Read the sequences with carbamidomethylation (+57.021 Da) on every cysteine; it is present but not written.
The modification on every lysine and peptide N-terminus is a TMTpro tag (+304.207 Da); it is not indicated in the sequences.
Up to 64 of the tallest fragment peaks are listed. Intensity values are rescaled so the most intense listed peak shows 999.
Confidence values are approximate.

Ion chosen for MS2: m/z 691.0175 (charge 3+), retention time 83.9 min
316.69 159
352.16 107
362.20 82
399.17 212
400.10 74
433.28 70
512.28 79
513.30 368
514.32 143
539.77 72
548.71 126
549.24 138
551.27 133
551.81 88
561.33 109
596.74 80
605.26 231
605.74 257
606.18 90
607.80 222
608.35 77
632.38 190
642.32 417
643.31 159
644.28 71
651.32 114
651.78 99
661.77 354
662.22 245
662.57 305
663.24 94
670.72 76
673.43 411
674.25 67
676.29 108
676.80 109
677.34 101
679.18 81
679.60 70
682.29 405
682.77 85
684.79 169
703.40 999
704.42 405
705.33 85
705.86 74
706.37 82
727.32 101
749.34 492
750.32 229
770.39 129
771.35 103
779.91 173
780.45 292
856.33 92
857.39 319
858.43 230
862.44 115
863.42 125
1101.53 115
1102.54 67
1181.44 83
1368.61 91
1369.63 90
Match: QQAAPDADLSQEPHLF
Certainty: 0.99
PTMs: only the fixed ones
Molecular formula: C85[13C]7H140N22[15N]2O30
Intensity explained: 40%
Bonds covered: 9 of 15
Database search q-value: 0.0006
From protein: Fanconi anemia group A protein (FANCA, O15360)
Residues: 1440-1455
Organism: Homo sapiens
Measured neutral mass: 2070.031 Da
Stretches of unproven order: P5-D8, P13-F16
Peak assignments:
* 433.28 = b(1)
* 513.30 = y(4)
* 514.32 = y(4) M+1
* 551.27 = b(8)++
* 561.33 = b(2)
* 607.80 = b(9)++
* 632.38 = b(3)
* 642.32 = y(5)
* 643.31 = y(5) M+1
* 651.32 = b(10)++
* 684.79 = y(12)++
* 703.40 = b(4)
* 704.42 = b(4) M+1
* 770.39 = y(6)
* 779.91 = b(12)++
* 857.39 = y(7)
* 1101.53 = b(8)
* 1102.54 = b(8) M+1
* 1368.61 = y(12)
* 1369.63 = y(12) M+1

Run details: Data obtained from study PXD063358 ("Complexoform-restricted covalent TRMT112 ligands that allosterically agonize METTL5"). Sampled organism(s): Homo sapiens. The protease here was trypsin. Fragmentation type: CID. Fragments were measured at unit resolution, so match them within 0.5 m/z.